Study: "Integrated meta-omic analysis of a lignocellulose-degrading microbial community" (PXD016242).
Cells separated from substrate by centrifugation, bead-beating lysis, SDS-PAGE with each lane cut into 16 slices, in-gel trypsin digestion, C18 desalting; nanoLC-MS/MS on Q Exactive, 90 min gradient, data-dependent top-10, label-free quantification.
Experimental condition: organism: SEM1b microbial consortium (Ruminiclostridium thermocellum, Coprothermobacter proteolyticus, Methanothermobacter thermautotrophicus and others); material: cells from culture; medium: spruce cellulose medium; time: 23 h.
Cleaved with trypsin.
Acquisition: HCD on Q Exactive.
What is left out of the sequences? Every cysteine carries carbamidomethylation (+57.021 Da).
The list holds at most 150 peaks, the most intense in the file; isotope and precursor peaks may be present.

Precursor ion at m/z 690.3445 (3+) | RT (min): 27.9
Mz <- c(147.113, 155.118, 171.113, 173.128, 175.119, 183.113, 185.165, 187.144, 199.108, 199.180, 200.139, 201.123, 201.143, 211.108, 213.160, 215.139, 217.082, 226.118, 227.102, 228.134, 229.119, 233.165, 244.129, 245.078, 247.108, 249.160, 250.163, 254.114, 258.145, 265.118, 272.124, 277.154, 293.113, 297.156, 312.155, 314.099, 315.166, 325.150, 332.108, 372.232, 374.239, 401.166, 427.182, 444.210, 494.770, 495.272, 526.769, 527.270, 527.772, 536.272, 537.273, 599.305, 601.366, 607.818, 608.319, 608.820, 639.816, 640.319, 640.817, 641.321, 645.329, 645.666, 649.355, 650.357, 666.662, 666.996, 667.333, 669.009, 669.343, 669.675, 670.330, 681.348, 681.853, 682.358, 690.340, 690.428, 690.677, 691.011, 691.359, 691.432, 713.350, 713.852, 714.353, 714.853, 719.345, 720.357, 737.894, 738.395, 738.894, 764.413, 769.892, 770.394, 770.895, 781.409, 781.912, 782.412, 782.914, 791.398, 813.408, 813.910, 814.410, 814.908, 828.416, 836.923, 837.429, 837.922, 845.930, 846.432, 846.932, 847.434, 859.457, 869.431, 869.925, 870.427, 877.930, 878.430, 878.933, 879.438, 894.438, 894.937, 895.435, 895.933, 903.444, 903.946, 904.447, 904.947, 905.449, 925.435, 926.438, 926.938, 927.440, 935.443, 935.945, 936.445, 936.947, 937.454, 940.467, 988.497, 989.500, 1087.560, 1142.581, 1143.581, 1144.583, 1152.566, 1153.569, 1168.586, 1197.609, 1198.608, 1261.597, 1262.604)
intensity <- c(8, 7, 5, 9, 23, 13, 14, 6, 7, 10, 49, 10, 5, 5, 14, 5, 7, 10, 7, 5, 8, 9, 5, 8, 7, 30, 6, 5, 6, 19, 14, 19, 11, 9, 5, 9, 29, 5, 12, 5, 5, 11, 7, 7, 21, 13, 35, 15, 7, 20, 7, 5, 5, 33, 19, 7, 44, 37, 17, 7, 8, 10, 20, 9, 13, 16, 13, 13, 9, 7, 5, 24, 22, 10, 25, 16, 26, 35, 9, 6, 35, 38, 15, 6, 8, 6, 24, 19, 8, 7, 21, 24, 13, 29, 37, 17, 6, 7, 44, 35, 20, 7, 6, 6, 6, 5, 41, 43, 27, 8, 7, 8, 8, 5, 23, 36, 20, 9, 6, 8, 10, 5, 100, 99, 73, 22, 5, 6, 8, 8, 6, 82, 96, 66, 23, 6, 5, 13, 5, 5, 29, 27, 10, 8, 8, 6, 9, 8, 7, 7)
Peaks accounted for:
y1	175.119
y8 2+	526.769
y10 2+	639.816
y11 2+	713.350
y12 2+	769.892
y13 2+	813.408
y14 2+	877.930
y15 2+	935.443
y16 3+	666.662
b2	200.139
b3	315.166
b4	444.210
b7	791.398
y6-CH4SO	719.345
y8-CH4SO 2+	494.770
y10-NH3	1261.597
y10-CH4SO 2+	607.818
y11-CH4SO 2+	681.348
y12-CH4SO 2+	737.894
y13-CH4SO 2+	781.409
y14-CH4SO 2+	845.930
y15-CH4SO 2+	903.444
y15-H2O 2+	926.438
b2-NH3	183.113
b3-H2O	297.156
b4-NH3	427.182
parent-CH4SO 3+	669.009
parent 3+	690.340
internal-DES-H2O	314.099
internal-DES	332.108
b2 isotope	201.143
y8-CH4SO 2+ isotope	495.272
y8 2+ isotope	527.270
y8 2+ 2nd isotope	527.772
y10-CH4SO 2+ isotope	608.319
y10-CH4SO 2+ 2nd isotope	608.820
y10 2+ isotope	640.319
y10 2+ 2nd isotope	640.817
y10 2+ 3rd isotope	641.321
y16 3+ isotope	666.996
y16 3+ 2nd isotope	667.333
parent-CH4SO 3+ isotope	669.343
parent-CH4SO 3+ 2nd isotope	669.675
y11-CH4SO 2+ isotope	681.853
y11-CH4SO 2+ 2nd isotope	682.358
parent 3+ isotope	690.677
parent 3+ 2nd isotope	691.011
y11 2+ isotope	713.852
y11 2+ 2nd isotope	714.353
y11 2+ 3rd isotope	714.853
y12-CH4SO 2+ isotope	738.395
y12-CH4SO 2+ 2nd isotope	738.894
y12 2+ isotope	770.394
y12 2+ 2nd isotope	770.895
y13-CH4SO 2+ isotope	781.912
y13-CH4SO 2+ 2nd isotope	782.412
y13-CH4SO 2+ 3rd isotope	782.914
y13 2+ isotope	813.910
y13 2+ 2nd isotope	814.410
y13 2+ 3rd isotope	814.908
y14-CH4SO 2+ isotope	846.432
y14-CH4SO 2+ 2nd isotope	846.932
y14-CH4SO 2+ 3rd isotope	847.434
y14 2+ isotope	878.430
y14 2+ 2nd isotope	878.933
y14 2+ 3rd isotope	879.438
y15-CH4SO 2+ isotope	903.946
y15-CH4SO 2+ 2nd isotope	904.447
y15-CH4SO 2+ 3rd isotope	904.947
y15-H2O 2+ isotope	926.938
y15-H2O 2+ 2nd isotope	927.440
y15 2+ isotope	935.945
y15 2+ 2nd isotope	936.445
y15 2+ 3rd isotope	936.947
y10-NH3 isotope	1262.604
Top candidate: AKDESLFPEIRPM(ox)NSYR
Certainty: near certain, 99%
Mods: oxidation on M13
Calculated mass: 2068.0048 Da
Mass error: +3.3 ppm
Intensity explained: 73%
Cleavages seen: 9 of 16
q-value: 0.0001
From protein: Peptidase M24 (Cthe_0541, A3DCU8)
Location: 70-86
Protein's organism: Acetivibrio thermocellus